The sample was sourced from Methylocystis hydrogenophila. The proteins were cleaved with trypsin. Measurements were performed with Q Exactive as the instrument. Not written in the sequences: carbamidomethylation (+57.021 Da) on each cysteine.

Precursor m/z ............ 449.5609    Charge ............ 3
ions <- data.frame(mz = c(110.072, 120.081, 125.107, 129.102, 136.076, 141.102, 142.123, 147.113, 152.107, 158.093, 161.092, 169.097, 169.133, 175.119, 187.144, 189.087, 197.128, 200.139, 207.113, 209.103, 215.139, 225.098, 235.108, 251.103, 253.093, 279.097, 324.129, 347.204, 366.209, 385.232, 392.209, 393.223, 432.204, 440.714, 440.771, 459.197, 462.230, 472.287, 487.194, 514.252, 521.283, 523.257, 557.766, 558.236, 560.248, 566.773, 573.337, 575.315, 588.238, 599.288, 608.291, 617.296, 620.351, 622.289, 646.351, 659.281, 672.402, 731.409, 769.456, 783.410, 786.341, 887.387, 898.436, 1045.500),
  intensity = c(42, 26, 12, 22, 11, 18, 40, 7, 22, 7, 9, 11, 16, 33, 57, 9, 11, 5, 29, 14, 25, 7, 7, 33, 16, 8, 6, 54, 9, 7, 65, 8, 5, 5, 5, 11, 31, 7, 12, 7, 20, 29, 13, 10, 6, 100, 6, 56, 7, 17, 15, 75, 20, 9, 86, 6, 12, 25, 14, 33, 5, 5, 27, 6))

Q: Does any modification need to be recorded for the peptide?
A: No, none to report.

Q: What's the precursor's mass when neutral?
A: Mass (neutral) 1345.661 Da, computed as (m/z − 1.00728) × 3.

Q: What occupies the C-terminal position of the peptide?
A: Arginine, written R.

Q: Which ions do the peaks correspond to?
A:
mz,ion
175.119,y(1) +R
347.204,y(3) +TA
462.230,y(4) +D
575.315,y(5) +I
646.351,y(6) +A
783.410,y(7) +H
392.209,y(7)++
898.436,y(8) +D
1045.500,y(9) +F
523.257,y(9)++
566.773,y(10)++ +S
617.296,y(11)++ +T
215.139,b(2) +LT
158.093,y(1)-NH3
440.714,y(8)-H2O++
514.252,y(9)-H2O++
557.766,y(10)-H2O++
608.291,y(11)-H2O++
197.128,b(2)-H2O
187.144,a(2)
161.092,int TS-CO
189.087,int TS
207.113,int SF-CO
209.103,int HA
225.098,int DH-CO
235.108,int SF
253.093,int DH
324.129,int DHA
487.194,int SFDH
110.072,imm. H
120.081,imm. F

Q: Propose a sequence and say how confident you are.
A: LTSFDHAIDTAR
Probability: 0.99

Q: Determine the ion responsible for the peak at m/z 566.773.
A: m/z 566.773 is assigned as y(10)++, that is, the last 10 residues (SFDHAIDTAR), charge 2+.

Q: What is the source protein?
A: ABC transporter ATP-binding protein/permease (F7D13_06135, A0ABX6EGC3, Methylocystis rosea), residues 462 to 473.